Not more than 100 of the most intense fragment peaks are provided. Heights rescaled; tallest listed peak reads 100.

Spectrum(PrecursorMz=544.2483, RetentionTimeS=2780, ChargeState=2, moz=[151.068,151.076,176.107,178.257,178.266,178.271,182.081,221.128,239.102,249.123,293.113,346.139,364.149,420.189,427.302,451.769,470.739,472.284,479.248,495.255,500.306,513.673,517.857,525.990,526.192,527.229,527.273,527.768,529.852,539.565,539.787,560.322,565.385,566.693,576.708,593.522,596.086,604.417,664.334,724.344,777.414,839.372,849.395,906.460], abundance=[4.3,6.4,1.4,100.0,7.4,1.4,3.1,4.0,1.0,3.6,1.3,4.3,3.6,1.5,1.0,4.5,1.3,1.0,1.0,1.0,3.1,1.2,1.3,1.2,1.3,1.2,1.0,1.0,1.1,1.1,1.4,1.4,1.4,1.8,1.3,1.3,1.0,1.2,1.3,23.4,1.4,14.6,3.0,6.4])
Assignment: FTDPRTMGY
Probability: 0.99
Mods: none
Elemental formula: C48H70N12O15S
Theoretical neutral mass: 1086.4804 Da
Mass error: +1.5 ppm
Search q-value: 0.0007
Species: Homo sapiens
Precursor neutral mass: 1086.482 Da
What each peak is: {"y1": 182.081, "y2": 239.102, "y6": 724.344, "y7": 839.372, "y7^2+": 420.189, "b2": 249.123, "b3": 364.149, "b7": 849.395, "b3-H2O": 346.139, "a2": 221.128}

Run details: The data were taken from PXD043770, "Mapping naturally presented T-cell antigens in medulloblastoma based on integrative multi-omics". Source species: Homo sapiens. Immunopeptidomics atlas of medulloblastoma: HLA class I and class II peptides were immunoprecipitated from tumors of patients and sequenced by LC-MS/MS to find tumor-associated antigens, compared against a benign immunopeptidome database and integrated with transcriptomic and epigenetic data. Each tumor gives HLA class I and, for some, class II eluates, often with repeated injections. Experimental condition: material: brain tumor tissue; clinical group: medulloblastoma; extract: HLA class I immunoprecipitation (W6/32). The samples were not digested with a protease. Mass spectrometer: Orbitrap Fusion Lumos. Fragmentation method: CID.